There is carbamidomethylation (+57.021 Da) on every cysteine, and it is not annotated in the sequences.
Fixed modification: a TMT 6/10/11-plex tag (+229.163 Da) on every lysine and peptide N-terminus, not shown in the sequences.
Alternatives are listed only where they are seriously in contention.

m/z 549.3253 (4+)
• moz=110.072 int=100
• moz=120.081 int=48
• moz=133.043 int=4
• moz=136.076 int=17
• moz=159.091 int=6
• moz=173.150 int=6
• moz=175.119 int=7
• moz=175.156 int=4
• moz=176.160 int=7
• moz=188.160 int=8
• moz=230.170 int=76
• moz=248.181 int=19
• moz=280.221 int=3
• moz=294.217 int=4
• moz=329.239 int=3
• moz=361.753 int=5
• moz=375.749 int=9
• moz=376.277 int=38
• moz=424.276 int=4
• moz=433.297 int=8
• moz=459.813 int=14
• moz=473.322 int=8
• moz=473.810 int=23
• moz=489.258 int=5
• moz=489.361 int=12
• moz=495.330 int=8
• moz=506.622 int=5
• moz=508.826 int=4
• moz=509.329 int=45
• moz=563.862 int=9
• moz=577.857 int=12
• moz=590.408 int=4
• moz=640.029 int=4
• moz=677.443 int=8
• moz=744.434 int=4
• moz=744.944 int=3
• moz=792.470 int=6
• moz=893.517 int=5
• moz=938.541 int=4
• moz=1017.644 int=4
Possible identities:
1. KYPVAHFTDSTLK (confident, 99%)
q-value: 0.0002; Precursor neutral mass: 2193.272 Da; Order not shown by the fragments: none
Ions assigned: 110.07 [immonium H], 230.17 [whole tag], 120.08 [immonium F], 509.33 [b5 2+], 376.28 [y1], 473.81 [b4 2+], 136.08 [immonium Y], 489.36 [y2], 577.86 [b6 2+], 375.75 [b2 2+], 677.44 [y4], 792.47 [y5], 893.52 [y6], 506.62 [b9 3+], 590.41 [y3], 1017.64 [b5], 294.22 [b1 2+], 424.28 [b3 2+]

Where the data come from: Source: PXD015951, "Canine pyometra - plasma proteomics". Species sampled: Canis lupus familiaris. Sample details: material: blood plasma. Digest: trypsin. Instrument | Q Exactive Plus.